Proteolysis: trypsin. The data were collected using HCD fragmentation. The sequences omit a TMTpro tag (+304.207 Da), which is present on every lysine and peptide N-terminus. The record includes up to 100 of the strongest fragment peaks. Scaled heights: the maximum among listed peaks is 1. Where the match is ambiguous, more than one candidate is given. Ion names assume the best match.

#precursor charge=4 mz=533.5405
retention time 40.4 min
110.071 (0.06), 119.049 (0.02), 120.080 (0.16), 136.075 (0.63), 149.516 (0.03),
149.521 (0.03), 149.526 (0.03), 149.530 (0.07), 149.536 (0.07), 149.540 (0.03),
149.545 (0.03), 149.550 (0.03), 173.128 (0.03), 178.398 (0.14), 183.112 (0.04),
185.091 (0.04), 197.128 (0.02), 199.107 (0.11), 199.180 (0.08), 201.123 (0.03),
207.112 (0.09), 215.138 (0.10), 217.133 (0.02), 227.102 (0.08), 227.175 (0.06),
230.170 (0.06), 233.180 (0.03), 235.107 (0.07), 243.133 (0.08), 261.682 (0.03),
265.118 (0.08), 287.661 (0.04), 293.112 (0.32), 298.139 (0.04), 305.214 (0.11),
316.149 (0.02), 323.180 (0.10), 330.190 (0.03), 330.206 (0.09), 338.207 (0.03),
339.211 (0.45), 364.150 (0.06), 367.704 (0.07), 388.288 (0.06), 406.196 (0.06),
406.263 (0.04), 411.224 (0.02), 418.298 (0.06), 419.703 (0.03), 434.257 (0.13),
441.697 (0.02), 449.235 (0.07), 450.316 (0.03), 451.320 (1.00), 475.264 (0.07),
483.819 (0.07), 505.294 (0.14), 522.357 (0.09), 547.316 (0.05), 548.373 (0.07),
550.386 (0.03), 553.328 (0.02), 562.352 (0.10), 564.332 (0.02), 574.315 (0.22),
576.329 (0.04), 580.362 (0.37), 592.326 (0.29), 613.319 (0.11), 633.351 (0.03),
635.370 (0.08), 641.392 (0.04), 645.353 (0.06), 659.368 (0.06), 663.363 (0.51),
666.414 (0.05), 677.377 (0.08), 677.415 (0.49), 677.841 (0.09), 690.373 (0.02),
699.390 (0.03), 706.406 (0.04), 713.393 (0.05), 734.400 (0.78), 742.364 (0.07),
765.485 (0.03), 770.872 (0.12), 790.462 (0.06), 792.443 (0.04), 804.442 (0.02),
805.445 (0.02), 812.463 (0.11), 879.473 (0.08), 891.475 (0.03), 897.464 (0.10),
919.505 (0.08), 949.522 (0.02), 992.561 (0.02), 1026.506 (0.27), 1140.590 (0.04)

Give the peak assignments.
451.32 y1 +K, 580.36 y2 +E, 677.42 y3 +P, 339.21 y3²⁺, 792.44 y4 +D, 879.47 y5 +S, 992.56 y6 +L, 553.33 y7²⁺ +I, 434.26 b1 +E, 505.29 b2 +A, 592.33 b3 +S, 663.36 b4 +A, 734.40 b5 +A, 897.46 b6 +Y, 1026.51 b7 +E, 562.35 y2-H2O, 330.21 y3-H2O²⁺, 690.37 y9-H2O²⁺, 574.32 b3-H2O, 645.35 b4-H2O, 406.26 a1, 564.33 a3, 635.37 a4, 706.41 a5, 173.13 int LS-CO, 183.11 int LS-H2O, 199.11 int PE-CO, 199.18 int IL-CO, 201.12 int LS, 207.11 int AY-CO, 215.14 int EI-CO, 227.10 int PE, 227.18 int IL, 235.11 int AY, 243.13 int EI, 265.12 int YE-CO, 293.11 int YE, 298.14 int LSD-H2O, 316.15 int LSD, 364.15 int AYE, 406.20 int YEI, 136.08 imm(Y), 305.21 intact tag

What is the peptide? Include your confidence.
EASAAYEILSDPEK
P(correct): 99%